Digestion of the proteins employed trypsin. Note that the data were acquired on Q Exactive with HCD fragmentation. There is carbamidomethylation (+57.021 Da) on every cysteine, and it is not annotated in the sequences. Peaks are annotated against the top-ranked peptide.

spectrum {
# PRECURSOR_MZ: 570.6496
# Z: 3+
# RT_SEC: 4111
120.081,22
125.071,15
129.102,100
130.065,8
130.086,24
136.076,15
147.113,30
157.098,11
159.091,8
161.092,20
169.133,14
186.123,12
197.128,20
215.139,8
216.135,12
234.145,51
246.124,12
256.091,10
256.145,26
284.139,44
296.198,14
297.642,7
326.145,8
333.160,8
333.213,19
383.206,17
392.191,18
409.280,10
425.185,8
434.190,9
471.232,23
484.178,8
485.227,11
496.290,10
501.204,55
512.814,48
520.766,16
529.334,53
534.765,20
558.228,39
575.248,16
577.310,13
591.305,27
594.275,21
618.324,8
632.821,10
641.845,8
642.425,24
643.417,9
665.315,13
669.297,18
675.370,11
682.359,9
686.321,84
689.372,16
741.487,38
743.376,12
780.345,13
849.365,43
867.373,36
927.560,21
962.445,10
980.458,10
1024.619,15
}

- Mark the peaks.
  129.102: y1-H2O
686.321: b6
501.204: b4
529.334: y5
234.145: y2
512.814: y9²⁺
284.139: int PW
558.228: b5
741.487: y7
147.113: y1
591.305: b10²⁺
256.145: int PW-CO
642.425: y6
130.086: y1-NH3
927.560: y8
534.765: b9²⁺
197.128: int PV
333.213: y3
392.191: b7²⁺
669.297: b6-NH3
383.206: int PWV
689.372: b12²⁺
1024.619: y9
169.133: int PV-CO
296.198: int PVV
186.123: int GK
216.135: y2-H2O
485.227: b8²⁺
496.290: int PWVL
409.280: int VLPV
484.178: b4-NH3
159.091: immonium W

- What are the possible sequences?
  RDNDGKPWVLPVVSK [confident, 99%]

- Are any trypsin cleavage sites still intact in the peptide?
  1 left uncut: after R1.